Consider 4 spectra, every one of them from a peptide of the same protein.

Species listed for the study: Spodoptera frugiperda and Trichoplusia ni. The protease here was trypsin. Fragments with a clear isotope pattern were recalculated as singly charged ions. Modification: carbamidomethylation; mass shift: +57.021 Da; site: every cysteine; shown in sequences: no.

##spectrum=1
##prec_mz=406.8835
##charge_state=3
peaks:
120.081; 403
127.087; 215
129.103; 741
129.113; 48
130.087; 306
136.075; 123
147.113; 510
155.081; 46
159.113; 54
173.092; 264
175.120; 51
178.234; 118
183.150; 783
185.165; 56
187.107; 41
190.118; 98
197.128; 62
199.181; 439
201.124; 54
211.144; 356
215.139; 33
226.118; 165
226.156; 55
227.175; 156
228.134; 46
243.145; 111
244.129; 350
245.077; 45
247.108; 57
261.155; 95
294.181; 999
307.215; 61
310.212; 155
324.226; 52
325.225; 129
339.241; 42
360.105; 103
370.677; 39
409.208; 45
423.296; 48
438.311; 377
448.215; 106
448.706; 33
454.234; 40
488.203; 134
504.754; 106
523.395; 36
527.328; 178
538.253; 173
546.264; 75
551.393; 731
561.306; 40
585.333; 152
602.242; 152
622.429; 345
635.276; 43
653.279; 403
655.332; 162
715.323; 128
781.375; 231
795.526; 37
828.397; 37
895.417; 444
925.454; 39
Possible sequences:
* PLLNKDEDFK (near certain, 99%)
Identified fragments: immonium F = 120.081 | y1-H2O = 129.103 | y1-NH3 = 130.087 | y1 = 147.113 | a2 = 183.150 | LL-CO internal = 199.181 | b2 = 211.144 | LL internal = 227.175 | LN internal = 228.134 | NK internal = 243.145 | KD internal = 244.129 | DE internal = 245.077 | y2 = 294.181 | b3 = 324.226 | DED internal = 360.105 | y3 = 409.208 | y7++ = 448.215 | b8-H2O++ = 454.234 | KDED internal = 488.203 | y8++ = 504.754 | y4 = 538.253 | y5 = 653.279 | y6 = 781.375 | y7 = 895.417

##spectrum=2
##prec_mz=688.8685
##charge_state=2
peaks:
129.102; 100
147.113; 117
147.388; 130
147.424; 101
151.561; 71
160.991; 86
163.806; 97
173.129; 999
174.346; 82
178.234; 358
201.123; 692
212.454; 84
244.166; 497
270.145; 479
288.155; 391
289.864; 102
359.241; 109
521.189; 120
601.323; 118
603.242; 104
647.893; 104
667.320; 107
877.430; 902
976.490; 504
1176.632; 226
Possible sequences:
* SLSLVFEDEIPK (near certain, 99%)
Identified fragments: y1-H2O = 129.102 | y1 = 147.113 | a2 = 173.129 | b2 = 201.123 | y2 = 244.166 | b3-H2O = 270.145 | b3 = 288.155 | FEDE internal = 521.189 | y5 = 601.323 | y7 = 877.430 | y8 = 976.490

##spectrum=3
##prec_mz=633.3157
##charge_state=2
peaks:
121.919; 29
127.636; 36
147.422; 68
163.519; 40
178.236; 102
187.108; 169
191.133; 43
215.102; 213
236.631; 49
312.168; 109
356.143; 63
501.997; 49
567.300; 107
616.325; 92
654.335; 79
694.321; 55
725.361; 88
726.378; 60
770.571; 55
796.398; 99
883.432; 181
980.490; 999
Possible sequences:
* DVAPSAASPHSAR (near certain, 99%)
Identified fragments: a2 = 187.108 | b2 = 215.102 | y5 = 567.300 | y6 = 654.335 | y7 = 725.361 | b9 = 796.398 | y9 = 883.432 | y10 = 980.490

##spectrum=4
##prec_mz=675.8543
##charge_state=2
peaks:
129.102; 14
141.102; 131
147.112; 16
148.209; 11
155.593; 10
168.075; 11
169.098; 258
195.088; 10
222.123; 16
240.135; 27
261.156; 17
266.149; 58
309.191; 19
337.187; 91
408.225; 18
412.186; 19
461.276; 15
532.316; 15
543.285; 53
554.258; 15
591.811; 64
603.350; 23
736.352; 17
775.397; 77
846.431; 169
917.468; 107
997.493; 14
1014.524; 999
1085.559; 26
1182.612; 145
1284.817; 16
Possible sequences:
* PAPAPAAGDAASLNK (near certain, 99%)
Identified fragments: y1-H2O = 129.102 | a2 = 141.102 | y1 = 147.112 | b2 = 169.098 | APA internal = 240.135 | y2 = 261.156 | b3 = 266.149 | a4 = 309.191 | b4 = 337.187 | PAPAA internal = 408.225 | PAAGD internal = 412.186 | y4 = 461.276 | y5 = 532.316 | y12++ = 543.285 | y13++ = 591.811 | y6 = 603.350 | y8 = 775.397 | y9 = 846.431 | y10 = 917.468 | y11-NH3 = 997.493 | y11 = 1014.524 | y12 = 1085.559 | y13 = 1182.612

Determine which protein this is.
Bifunctional glutamate/proline--tRNA ligase (LOC113498448, A0A7E5W0U1, Trichoplusia ni).